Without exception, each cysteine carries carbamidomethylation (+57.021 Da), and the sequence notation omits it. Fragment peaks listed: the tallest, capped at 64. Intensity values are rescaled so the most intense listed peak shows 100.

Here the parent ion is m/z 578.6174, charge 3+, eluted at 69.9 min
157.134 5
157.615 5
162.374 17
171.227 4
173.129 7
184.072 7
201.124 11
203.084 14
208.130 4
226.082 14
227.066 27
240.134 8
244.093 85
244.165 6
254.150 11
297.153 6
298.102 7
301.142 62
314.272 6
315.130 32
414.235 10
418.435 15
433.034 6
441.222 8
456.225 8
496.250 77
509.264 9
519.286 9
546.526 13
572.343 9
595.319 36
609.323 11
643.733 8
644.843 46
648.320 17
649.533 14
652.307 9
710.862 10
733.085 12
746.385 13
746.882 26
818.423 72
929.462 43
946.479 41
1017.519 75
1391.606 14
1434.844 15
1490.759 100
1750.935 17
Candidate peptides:
#1 DQAMASLAQGIEDEKK, 99%
PTMs: none
Molecular formula: C71H120N20O28S
Precursor mass error: +0.1 ppm
Bonds covered: 8 of 15
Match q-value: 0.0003
Protein: ATP synthase subunit b (LOC113093924, A0A6P6P3M0)
Precursor neutral mass: 1732.830 Da
Peak labels:
157.134 5 none
157.615 5 none
162.374 17 none
171.227 4 none
173.129 7 SL-CO internal
184.072 7 none
201.124 11 SL internal
203.084 14 AM internal
208.130 4 none
226.082 14 b2-H2O+
227.066 27 b2-NH3+
240.134 8 none
244.093 85 b2+
244.165 6 none
254.150 11 none
297.153 6 none
298.102 7 b3-NH3+
301.142 62 none
314.272 6 none
315.130 32 b3+
414.235 10 none
418.435 15 none
433.034 6 none
441.222 8 none
456.225 8 none
496.250 77 none
509.264 9 y9++
519.286 9 none
546.526 13 none
572.343 9 none
595.319 36 none
609.323 11 y11++
643.733 8 none
644.843 46 y12++
648.320 17 y5+
649.533 14 none
652.307 9 none
710.862 10 none
733.085 12 none
746.385 13 none
746.882 26 none
818.423 72 y7+
929.462 43 y8-NH3+
946.479 41 y8+
1017.519 75 y9+
1391.606 14 none
1434.844 15 none
1490.759 100 y14+
1750.935 17 none

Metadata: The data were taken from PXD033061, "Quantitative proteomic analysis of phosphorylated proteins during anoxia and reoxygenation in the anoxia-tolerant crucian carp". Taxonomy: Carassius carassius. Brain tissue lysed, acetone-precipitated, reduced, alkylated and trypsin-digested; phosphopeptides enriched on TiO2; nano-LC C18 50 cm, 180 min gradient; Q Exactive data-dependent top-10 HCD, label-free quantitation. Sample details: material: brain; extract: phosphopeptides (TiO2 enrichment). Protease: trypsin. The measurements were made on Q Exactive.